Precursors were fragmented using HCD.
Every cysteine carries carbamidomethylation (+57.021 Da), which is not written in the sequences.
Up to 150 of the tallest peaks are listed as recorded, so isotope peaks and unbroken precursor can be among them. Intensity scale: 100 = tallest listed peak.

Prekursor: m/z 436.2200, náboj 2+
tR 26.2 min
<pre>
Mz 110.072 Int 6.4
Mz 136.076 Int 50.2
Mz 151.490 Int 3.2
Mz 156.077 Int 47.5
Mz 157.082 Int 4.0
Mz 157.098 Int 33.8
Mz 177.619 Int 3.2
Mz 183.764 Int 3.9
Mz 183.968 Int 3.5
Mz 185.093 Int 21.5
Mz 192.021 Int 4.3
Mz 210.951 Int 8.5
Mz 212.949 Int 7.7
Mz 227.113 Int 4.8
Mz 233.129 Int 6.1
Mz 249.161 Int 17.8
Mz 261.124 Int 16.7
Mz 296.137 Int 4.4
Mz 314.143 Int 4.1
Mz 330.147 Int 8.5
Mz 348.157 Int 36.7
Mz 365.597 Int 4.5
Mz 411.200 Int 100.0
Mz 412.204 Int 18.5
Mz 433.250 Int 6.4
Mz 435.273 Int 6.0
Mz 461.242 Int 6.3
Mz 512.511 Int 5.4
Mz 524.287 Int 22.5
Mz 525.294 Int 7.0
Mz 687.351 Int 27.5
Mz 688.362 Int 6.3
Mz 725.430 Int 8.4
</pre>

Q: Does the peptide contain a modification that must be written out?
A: None.

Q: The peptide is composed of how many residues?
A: Peptide length = 8 residues.

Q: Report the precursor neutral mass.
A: The value is 870.425 Da, the product of (m/z − 1.00728) and 2.

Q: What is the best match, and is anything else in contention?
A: SPYLPSAH
Reliability: 99%
Close rivals: none

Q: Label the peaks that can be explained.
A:
- 110.072: imm(H)
- 136.076: imm(Y)
- 156.077: y1
- 157.082: y1 M+1
- 157.098: a2
- 185.093: b2
- 227.113: y2
- 233.129: internal-PY-CO
- 261.124: internal-PY
- 296.137: y3-H2O
- 314.143: y3
- 330.147: b3-H2O
- 348.157: b3
- 411.200: y4
- 412.204: y4 M+1
- 433.250: a4
- 461.242: b4
- 524.287: y5
- 525.294: y5 M+1
- 687.351: y6

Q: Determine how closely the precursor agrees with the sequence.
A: Calculation gives m/z 436.2191, hence an error of +2.2 ppm.

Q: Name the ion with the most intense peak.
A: m/z 411.200 is labelled y4, which refers to the last 4 residues (PSAH), charge 1+.

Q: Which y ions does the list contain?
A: y1, y2, y3, y4, y5 and y6.